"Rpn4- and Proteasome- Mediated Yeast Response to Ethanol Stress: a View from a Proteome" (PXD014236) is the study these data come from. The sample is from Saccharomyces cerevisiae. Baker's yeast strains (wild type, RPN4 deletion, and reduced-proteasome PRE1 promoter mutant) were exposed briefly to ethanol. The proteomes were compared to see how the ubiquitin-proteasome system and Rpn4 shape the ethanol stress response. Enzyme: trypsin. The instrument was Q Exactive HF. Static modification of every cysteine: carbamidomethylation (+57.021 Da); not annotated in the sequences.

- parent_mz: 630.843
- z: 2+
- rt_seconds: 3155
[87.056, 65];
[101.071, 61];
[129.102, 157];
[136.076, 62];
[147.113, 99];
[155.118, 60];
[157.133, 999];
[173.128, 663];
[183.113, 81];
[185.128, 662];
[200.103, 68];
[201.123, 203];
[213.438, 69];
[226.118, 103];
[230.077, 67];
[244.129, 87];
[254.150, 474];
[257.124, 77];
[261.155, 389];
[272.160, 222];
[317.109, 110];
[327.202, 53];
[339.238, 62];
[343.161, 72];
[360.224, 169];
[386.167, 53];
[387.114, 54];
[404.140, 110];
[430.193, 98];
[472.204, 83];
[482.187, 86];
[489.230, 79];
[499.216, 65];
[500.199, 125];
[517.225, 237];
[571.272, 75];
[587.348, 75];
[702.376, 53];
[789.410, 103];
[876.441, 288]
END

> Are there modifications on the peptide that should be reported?
No, there is none to report.

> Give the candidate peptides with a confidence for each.
ALSISSDNLVNK
Assignment confidence: firm, 99%

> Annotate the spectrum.
- 157.133: a2
- 173.128: int. LS-CO
- 185.128: b2
- 254.150: b3-H2O
- 261.155: y2
- 876.441: y8
- 272.160: b3
- 201.123: int. LS
- 360.224: y3
- 129.102: y1-H2O
- 317.109: int. SDN
- 404.140: int. SSDN
- 789.410: y7
- 147.113: y1
- 430.193: int. SDNL
- 244.129: y2-NH3
- 183.113: int. LS-H2O
- 587.348: y5
- 343.161: int. DNL
- 230.077: int. DN
- 87.056: immonium N
- 702.376: y6
- 327.202: int. NLV

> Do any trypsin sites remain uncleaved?
Zero.

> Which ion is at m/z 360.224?
m/z 360.224 is due to y3, that is, the last 3 residues (VNK), charge 1+.

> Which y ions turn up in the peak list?
y1, y2, y3, y5, y6, y7 and y8.